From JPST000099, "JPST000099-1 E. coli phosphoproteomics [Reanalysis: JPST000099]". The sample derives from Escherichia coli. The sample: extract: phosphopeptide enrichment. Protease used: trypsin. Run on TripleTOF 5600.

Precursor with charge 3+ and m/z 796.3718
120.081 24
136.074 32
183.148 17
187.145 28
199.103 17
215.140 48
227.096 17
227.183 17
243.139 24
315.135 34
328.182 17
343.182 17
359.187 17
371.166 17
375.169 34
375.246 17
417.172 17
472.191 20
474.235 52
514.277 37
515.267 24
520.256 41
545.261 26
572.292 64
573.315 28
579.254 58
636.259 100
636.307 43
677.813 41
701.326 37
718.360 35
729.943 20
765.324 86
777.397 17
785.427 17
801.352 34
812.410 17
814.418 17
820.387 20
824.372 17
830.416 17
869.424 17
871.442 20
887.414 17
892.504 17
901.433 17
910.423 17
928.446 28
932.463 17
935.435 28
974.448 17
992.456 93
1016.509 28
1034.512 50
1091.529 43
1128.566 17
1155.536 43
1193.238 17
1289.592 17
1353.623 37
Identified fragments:
ion	m/z
y5	579.254
y7	765.324
y9	935.435
y10	992.456
y11	1155.536
y13	1353.623
b2	215.140
b3	375.169
b4	474.235
b5	573.315
b7	830.416
b8	887.414
b9	1034.512
y7-CH4SO	701.326
y10-H2O	974.448
b7-H2O	812.410
b8-H2O	869.424
b9-H2O	1016.509
a2	187.145
int QEG	315.135
imm(F)	120.081
imm(Y)	136.074
Candidate sequences:
1. TLC(cam)VVQEGFPTYGGLEGGAM(ox)ER, near certain
Modified residues: carbamidomethylation on C3 and oxidation on M20 | Formula: C102H159N27O35S2 | Error: +0.1 ppm | From protein: Tryptophanase (tnaA, Q8XB34) | Stretches of unproven order: T1-L2, Q6-E7, P10-T11, G14-L15, E16-G17, G18-R22